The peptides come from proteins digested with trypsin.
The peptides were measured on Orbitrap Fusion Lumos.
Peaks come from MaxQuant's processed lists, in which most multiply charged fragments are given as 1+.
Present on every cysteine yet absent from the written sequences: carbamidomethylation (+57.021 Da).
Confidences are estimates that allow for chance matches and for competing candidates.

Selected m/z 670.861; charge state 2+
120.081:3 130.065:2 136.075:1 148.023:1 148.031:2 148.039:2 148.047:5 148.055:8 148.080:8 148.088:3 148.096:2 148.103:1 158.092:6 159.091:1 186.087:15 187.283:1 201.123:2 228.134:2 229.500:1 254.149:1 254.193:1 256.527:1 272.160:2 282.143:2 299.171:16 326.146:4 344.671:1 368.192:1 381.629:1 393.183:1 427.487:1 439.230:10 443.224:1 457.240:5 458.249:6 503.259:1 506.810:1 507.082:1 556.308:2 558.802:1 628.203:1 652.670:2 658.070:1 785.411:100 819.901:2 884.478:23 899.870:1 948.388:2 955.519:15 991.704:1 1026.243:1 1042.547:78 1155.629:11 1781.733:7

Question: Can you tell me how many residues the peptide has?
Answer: Number of residues: 12.

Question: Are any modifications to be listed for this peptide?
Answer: The answer is no.

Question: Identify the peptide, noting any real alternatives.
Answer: NAISAVPVMPWR, probability 0.99

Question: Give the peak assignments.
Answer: 458.25 y3, 785.41 y6, 884.48 y7, 955.52 y8, 1042.55 y9, 1155.63 y10, 186.09 b2, 299.17 b3, 457.24 b5, 556.31 b6, 282.14 b3-17, 368.19 b4-18, 439.23 b5-18, 158.09 a2, 201.12 int(IS), 254.15 int(AIS-18), 272.16 int(AIS), 159.09 immonium W

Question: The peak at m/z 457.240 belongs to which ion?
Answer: The peak at m/z 457.240 is assigned to b5, which represents the first 5 residues (NAISA), charge 1+.

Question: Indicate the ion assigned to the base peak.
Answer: The m/z 785.411 peak is y6, meaning the last 6 residues (PVMPWR), charge 1+.